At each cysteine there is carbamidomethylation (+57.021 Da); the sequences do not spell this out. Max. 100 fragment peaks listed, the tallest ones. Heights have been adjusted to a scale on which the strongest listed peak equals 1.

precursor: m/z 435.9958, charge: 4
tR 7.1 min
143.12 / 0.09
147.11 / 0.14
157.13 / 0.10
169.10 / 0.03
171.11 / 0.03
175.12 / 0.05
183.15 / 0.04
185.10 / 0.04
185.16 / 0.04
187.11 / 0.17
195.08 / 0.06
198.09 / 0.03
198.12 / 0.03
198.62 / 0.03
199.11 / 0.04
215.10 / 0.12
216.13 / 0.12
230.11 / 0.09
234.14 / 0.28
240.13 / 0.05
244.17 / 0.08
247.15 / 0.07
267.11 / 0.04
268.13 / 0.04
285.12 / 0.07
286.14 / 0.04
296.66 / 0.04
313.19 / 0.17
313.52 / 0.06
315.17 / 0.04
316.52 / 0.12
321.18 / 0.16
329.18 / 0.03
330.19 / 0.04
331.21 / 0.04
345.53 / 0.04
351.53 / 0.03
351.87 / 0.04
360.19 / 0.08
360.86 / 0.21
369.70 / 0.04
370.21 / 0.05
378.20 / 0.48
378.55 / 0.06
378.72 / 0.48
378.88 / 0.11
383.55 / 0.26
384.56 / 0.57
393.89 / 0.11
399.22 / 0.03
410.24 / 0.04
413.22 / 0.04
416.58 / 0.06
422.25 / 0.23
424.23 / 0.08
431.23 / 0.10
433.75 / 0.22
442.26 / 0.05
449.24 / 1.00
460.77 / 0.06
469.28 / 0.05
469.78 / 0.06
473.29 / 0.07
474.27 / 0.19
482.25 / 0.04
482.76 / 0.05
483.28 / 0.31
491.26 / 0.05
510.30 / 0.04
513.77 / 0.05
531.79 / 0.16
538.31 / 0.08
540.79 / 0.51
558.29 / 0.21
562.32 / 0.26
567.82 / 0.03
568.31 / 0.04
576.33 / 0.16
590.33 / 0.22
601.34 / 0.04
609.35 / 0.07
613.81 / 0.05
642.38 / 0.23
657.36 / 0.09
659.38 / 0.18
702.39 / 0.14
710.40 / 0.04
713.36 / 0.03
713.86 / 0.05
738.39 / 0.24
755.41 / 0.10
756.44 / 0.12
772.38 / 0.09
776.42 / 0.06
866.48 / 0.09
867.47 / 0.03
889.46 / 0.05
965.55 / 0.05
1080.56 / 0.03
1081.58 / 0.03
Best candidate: (fo)-RKPQAEKVDVIAGSSK
Estimated probability: 70%
Not ruled out: RK(fo)PQAEKVDVIAGSSK (15%); something unlisted (15%)
The peaks do not settle the modification site.
Neutral mass: 1739.954 Da
Assigned peaks under the best match: 449.24 is y5 | 540.79 is b9 2+ | 378.20 is y4 | 483.28 is b8 2+ | 234.14 is y2 | 562.32 is y6 | 738.39 is b6 | 590.33 is b10 2+ | 433.75 is b7 2+ | 360.86 is b9 3+ | 474.27 is b13 3+ | 187.11 is internal-VD-CO | 313.19 is b2 | 531.79 is b9-H2O 2+ | 321.18 is y3 | 702.39 is b13-NH3 2+ | 147.11 is y1 | 215.10 is internal-VD | 216.13 is y2-H2O | 393.89 is b10 3+ | 431.23 is y5-H2O | 657.36 is y13-H2O 2+ | 866.48 is b7 | 360.19 is y4-H2O | 538.31 is b4 | 609.35 is b5 | 776.42 is y8 | 442.26 is internal-KVDV | 965.55 is b8 | 185.10 is b1 | 296.66 is b5-NH3 2+ | 369.70 is b6 2+ | 399.22 is internal-DVIA | 329.18 is internal-AEK

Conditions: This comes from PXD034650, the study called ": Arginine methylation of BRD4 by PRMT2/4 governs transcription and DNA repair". The sample material stems from Homo sapiens. Sample details: strain: HEK293T; material: Myc-BRD4 immunoprecipitate gel band; genotype: overexpression of Myc-BRD4. The digestion used trypsin. Tandem mass spectra were obtained on Orbitrap Fusion Lumos by means of HCD fragmentation.